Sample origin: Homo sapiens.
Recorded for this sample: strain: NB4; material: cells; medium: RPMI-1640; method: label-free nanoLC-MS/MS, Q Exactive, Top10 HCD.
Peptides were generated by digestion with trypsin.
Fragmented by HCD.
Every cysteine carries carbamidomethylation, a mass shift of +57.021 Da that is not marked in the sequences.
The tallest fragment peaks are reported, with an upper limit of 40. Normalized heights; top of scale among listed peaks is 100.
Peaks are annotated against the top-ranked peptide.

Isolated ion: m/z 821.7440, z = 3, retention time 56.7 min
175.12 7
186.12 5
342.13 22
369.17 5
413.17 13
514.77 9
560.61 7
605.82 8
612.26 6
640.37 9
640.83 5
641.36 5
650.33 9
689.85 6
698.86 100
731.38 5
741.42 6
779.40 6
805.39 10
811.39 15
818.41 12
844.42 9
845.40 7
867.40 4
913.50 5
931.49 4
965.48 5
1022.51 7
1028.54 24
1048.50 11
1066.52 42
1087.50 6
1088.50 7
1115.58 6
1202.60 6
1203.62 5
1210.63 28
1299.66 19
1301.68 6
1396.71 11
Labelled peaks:
mz,ion
175.12,y1
369.17,PPSS internal
413.17,EEPG internal
514.77,y9 2+
650.33,y12 2+
689.85,y13-H2O 2+
698.86,y13 2+
731.38,y6
811.39,b8
818.41,y7
931.49,y8
1028.54,y9
1048.50,b11-H2O
1066.52,b11
1115.58,y10
1202.60,y11
1299.66,y12
1396.71,y13
Matches:
1. KAPAGQEEPGTPPSSPLSAEQLDR picked at isotope +1 | 0.90
Modifications: none; Explained intensity: 63%; Bonds covered: 10 of 23; Protein: Uracil-DNA glycosylase (UNG, P13051); Precursor neutral mass: 2462.210 Da (M+1 peak); Order taken from the database: K1-E8, P9-T11, A19-D23